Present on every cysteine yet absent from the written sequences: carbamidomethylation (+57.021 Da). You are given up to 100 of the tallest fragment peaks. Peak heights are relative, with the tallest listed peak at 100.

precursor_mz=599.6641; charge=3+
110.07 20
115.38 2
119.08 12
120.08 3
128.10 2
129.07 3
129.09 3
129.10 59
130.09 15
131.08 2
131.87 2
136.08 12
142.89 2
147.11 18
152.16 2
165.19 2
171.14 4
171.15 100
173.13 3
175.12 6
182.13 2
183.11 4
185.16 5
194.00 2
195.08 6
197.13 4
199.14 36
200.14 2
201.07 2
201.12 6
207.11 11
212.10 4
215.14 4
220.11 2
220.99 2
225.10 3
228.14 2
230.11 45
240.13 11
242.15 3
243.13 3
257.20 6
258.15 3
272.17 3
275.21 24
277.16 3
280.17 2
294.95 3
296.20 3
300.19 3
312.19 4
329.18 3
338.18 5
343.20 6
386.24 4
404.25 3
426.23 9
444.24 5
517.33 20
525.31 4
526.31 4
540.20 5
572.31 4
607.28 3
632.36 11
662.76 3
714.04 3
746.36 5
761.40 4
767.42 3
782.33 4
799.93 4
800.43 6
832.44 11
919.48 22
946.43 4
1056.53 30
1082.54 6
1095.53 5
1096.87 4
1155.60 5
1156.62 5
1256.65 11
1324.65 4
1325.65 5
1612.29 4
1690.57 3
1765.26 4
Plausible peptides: {"VVTQITVHSAEDLEKK": 0.99}
PTMs: none
Elemental formula: C78H133N21O27
Calculated mass: 1795.9680 Da
Matched intensity: 72%
Backbone bonds with an ion: 13 of 15
Observed mass: 1795.970 Da
Order not shown by the fragments: Q4-I5
What each peak is:
y1: 147.11
y2: 275.21
y3: 404.25
y4: 517.33
y5: 632.36
y6: 761.40
y7: 832.44
y8: 919.48
y9: 1056.53
y10: 1155.60
y11: 1256.65
y14(2+): 799.93
b2: 199.14
b3: 300.19
y1-H2O: 129.10
y1-NH3: 130.09
y2-H2O: 257.20
y3-H2O: 386.24
a2: 171.15
int VT-CO: 173.13
int VT-H2O: 183.11
int IT-H2O: 197.13
int VT: 201.12
int TQ-H2O: 212.10
int IT: 215.14
int HS: 225.10
int TQ: 230.11
int EK-H2O: 240.13
int QI: 242.15
int LE: 243.13
int EK: 258.15
int VTQ: 329.18
int TVH: 338.18
int TQI: 343.20
int TQIT: 444.24
H immonium: 110.07
y14(2+) M+1: 800.43

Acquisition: Sample species: Homo sapiens. For digestion, trypsin was used. Method used for fragmentation: HCD.